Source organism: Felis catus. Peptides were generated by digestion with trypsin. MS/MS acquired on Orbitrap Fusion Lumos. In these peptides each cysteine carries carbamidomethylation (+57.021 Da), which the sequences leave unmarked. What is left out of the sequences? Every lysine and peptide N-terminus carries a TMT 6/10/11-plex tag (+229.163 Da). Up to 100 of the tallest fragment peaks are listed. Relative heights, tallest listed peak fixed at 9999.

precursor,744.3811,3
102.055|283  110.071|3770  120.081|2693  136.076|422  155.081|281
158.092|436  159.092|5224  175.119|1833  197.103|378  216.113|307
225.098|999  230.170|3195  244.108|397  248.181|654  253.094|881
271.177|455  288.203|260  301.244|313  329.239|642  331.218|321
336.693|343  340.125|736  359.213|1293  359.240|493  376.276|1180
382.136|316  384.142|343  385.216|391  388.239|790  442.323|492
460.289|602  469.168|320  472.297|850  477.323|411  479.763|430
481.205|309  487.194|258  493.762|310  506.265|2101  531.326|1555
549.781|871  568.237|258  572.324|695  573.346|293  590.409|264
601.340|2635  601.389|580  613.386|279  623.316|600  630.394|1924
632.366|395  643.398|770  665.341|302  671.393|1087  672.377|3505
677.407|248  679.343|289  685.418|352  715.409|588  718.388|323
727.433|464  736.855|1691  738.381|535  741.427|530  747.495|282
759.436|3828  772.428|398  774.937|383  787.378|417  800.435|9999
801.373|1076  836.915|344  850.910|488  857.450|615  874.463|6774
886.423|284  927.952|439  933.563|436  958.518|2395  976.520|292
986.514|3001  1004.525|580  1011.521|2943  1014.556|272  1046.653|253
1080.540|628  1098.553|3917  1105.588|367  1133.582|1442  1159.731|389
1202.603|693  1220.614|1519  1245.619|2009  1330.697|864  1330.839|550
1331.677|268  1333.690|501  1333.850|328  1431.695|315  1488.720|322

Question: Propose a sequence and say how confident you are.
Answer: ELEAAGWFSHDEVATALR, probability 99%

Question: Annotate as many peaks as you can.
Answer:
mz,ion
102.055,Imm-E
110.071,Imm-H
120.081,Imm-F
158.092,y1-17
159.092,Imm-W
175.119,y1
197.103,int(SH-28)
216.113,int(GW-28)
225.098,int(SH)
230.170,whole tag
244.108,int(GW)
253.094,int(HD)
271.177,y2-17
288.203,y2
331.218,a1
340.125,int(SHD)
359.213,b1
359.240,y3
382.136,int(HDE)
460.289,y4
469.168,int(SHDE)
472.297,b2
481.205,int(HDEV)
487.194,int(FSHD)
506.265,y9(2+)
531.326,y5
549.781,y10(2+)
573.346,a3
601.340,b3
623.316,y11(2+)
630.394,y6
672.377,b4
679.343,b10(2+)
736.855,b11(2+)
738.381,p-18(3+)
741.427,y7-18
759.436,y7
800.435,b6
801.373,b12(2+)
850.910,b13(2+)
874.463,y8
886.423,b14(2+)
927.952,b15-18(2+)
958.518,a7
986.514,b7
1011.521,y9
1080.540,y10-18
1098.553,y10
1105.588,a8
1133.582,b8
1202.603,b9-18
1220.614,b9
1245.619,y11
1431.695,y12
1488.720,y13

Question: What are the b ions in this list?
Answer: b1, b2, b3, b4, b6, b7, b8, b9, b10, b11, b12, b13 and b14.

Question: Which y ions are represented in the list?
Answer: y1, y2, y3, y4, y5, y6, y7, y8, y9, y10, y11, y12 and y13.